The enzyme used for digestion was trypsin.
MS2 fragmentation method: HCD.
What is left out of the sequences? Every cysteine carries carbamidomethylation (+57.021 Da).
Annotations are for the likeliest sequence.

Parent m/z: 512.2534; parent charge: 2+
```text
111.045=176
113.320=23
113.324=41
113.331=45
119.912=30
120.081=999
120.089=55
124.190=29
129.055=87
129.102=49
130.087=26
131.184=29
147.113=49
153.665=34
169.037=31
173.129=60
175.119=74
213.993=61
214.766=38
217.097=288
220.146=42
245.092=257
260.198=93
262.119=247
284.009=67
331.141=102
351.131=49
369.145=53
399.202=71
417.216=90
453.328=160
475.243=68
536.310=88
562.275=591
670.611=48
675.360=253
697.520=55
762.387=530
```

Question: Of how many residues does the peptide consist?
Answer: Residues: 8.

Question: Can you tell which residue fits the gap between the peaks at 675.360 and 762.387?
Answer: They sit 87.027 apart, and that matches serine (S) (residue mass 87.032).

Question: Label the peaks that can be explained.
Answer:
120.081: immonium F
562.275: y4
762.387: y6
245.092: b2-NH3
675.360: y5
262.119: b2
331.141: b3-H2O
175.119: y1
475.243: y3

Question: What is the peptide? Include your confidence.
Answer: FNSLSNWR [99%]

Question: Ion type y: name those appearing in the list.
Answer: y1, y3, y4, y5 and y6.

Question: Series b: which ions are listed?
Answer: b2.